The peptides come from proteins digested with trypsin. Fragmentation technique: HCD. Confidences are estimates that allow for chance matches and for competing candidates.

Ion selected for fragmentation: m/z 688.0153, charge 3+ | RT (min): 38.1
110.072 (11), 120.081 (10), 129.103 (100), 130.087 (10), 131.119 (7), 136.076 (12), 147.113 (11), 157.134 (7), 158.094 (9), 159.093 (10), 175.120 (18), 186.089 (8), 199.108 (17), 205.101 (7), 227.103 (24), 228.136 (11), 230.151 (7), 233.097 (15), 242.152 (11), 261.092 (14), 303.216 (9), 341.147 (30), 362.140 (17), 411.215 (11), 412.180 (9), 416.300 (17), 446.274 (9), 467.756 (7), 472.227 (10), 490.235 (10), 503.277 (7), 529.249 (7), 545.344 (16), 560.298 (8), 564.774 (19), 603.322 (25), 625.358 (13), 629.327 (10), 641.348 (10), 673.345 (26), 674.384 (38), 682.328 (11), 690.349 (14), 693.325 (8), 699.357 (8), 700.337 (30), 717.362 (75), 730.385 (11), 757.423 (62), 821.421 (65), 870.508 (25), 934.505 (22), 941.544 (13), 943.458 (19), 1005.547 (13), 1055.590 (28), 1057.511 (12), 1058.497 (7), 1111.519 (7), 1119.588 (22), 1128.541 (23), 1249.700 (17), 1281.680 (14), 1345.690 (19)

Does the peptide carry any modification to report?
Yes. Present: oxidation on M12.

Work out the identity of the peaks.
129.103,y(1)-H2O
130.087,y(1)-NH3
147.113,y(1)
158.094,NA-CO internal
186.089,NA internal
199.108,PE-CO internal
205.101,TM-CO internal
227.103,PE internal
228.136,IN internal
230.151,b(2)
233.097,TM internal
261.092,ME internal
303.216,y(2)
341.147,NPE internal
362.140,TME internal
411.215,y(6) 2+
416.300,y(3)
467.756,y(7) 2+
490.235,b(4)
503.277,y(8) 2+
529.249,b(9) 2+
545.344,y(4)
560.298,y(9) 2+
564.774,b(10) 2+
603.322,b(5)
641.348,y(11)-CH4SO 2+
673.345,y(11) 2+
674.384,y(5)
699.357,b(6)-H2O
700.337,b(6)-NH3
717.362,b(6)
757.423,y(6)-CH4SO
821.421,y(6)
870.508,y(7)-CH4SO
934.505,y(7)
941.544,y(8)-CH4SO
943.458,b(8)
1005.547,y(8)
1055.590,y(9)-CH4SO
1057.511,b(9)
1111.519,b(10)-NH3
1119.588,y(9)
1128.541,b(10)
1281.680,y(11)-CH4SO
1345.690,y(11)

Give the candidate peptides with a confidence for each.
KTMEINPENAIM[Oxidation]EELRK (0.99)

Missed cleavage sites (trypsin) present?
It contains 2, located after K1 and R16.

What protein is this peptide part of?
Heat shock protein 90 (LOC100125696, F4Y594), residues 605 to 621; the same sequence is also encoded elsewhere (other genes: 6).

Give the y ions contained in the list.
y1, y2, y3, y4, y5, y6, y7, y8, y9 and y11.

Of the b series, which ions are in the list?
b2, b4, b5, b6, b8, b9 and b10.